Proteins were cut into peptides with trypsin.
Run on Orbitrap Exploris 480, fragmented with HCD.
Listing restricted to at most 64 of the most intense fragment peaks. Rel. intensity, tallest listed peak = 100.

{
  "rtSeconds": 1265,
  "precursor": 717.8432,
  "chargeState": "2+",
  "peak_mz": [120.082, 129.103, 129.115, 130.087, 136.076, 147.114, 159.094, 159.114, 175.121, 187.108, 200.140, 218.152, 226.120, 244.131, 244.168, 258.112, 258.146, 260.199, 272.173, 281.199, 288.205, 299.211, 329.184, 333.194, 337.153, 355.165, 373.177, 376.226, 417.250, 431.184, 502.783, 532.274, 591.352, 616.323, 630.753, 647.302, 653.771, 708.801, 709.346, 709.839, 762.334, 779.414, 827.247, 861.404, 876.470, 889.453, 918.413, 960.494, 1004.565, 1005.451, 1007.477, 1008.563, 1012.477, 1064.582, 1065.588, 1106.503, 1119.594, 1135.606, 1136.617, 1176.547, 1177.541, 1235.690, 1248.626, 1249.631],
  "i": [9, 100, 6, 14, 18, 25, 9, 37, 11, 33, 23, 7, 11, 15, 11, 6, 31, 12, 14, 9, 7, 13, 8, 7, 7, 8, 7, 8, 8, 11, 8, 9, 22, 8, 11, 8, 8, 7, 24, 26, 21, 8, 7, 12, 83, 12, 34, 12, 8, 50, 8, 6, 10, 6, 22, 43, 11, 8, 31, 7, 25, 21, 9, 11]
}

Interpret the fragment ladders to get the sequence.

With a charge of 2+, the precursor at m/z 717.8432 amounts to 1433.672 Da as a neutral molecule.

Start at 19.018 (water plus a proton) and follow the y series from the C-terminus:
y1 175.121: +156.103 = R
y2 288.205: +113.084 = L/I
y3 417.250: +129.045 = E
y4 532.274: +115.024 = D
y5 647.302: +115.028 = D
y6 762.334: +115.032 = D
y7 861.404: +99.070 = V
y8 918.413: +57.009 = G
y9 1005.451: +87.038 = S
y10 1106.503: +101.052 = T
y11 1177.541: +71.038 = A
Step from the final y ion to the whole peptide (MH+): 257.14 = a gap consistent with E + K, or R + T

b series, read from the N-terminus, starting from a proton (1.007):
b(n) 258.146: +257.139 = a gap consistent with E + K, or R + T
b(n) 329.184: +71.038 = A

Together the steps give <257.139>ATSGVDDDELR, with each open stretch written as its mass. Any L could be I.

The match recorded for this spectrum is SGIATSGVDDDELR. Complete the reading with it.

257.139 = SGI (calculated 257.138)
Peptide mass: 1433.663 Da (calculated).

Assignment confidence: firm, 99%
Annotated peaks: 175.121 y1+, 288.205 y2+, 417.250 y3+, 532.274 y4+, 647.302 y5+, 762.334 y6+, 861.404 y7+, 918.413 y8+, 1005.451 y9+, 1106.503 y10+, 1177.541 y11+, 258.146 b3+, 329.184 b4+, 226.120 int. SGV-H2O, 244.131 int. SGV, 129.115 imm(R)
Likely interfering peptide: SVEDKPGMPAYLK, 2+, precursor 717.87. Ions: 147.114 y1+, 187.108 b2+, 260.199 y2+, 431.184 b4+, 591.352 y5+, 779.414 y7+, 876.470 y8+, 1004.565 y9+, 1012.477 b10+, 1119.594 y10+